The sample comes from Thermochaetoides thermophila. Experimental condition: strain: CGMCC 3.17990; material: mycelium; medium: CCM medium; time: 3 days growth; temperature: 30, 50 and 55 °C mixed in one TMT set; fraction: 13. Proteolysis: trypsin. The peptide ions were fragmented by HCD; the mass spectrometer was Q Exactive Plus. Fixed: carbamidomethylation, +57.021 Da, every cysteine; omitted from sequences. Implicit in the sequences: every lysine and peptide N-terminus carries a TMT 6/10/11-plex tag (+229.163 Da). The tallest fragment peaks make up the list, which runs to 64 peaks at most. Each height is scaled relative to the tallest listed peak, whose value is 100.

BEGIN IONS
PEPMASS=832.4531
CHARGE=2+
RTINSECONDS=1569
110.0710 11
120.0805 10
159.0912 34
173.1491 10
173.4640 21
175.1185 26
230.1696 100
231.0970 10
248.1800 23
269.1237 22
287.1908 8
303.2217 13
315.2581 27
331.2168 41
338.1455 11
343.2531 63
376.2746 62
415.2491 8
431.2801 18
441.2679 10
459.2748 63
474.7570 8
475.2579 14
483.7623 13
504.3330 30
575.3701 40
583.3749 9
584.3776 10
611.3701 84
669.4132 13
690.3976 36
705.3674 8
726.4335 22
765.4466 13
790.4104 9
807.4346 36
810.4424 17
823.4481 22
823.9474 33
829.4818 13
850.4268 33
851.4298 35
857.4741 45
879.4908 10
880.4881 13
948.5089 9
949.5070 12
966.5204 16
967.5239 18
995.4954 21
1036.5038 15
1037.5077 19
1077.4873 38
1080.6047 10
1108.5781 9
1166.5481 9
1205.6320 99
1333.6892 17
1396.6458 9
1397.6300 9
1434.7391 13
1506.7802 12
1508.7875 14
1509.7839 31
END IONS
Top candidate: TQPLGMPSSFTLR
Assignment confidence: 0.99
Modified residues: only the fixed ones; Chemical formula: C71[13C]4H123N18[15N]O21S; Intensity explained: 40%; Bond coverage: 7 of 12; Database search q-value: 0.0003; Protein match: guanosine-diphosphatase (CTHT_0066010, G0SGE3); Residues: 458-470; Observed mass: 1662.892 Da
Peak identities:
175.1185,y1
807.4346,y7
995.4954,y9
1108.5781,y10
1205.6320,y11
1333.6892,y12
331.2168,b1
459.2748,b2
669.4132,b4
726.4335,b5
857.4741,b6
790.4104,y7-NH3
441.2679,b2-H2O
303.2217,a1
431.2801,a2
829.4818,a6
823.4481,p-H2O 2+
823.9474,p-NH3 2+
120.0805,immonium F
230.1696,tag ion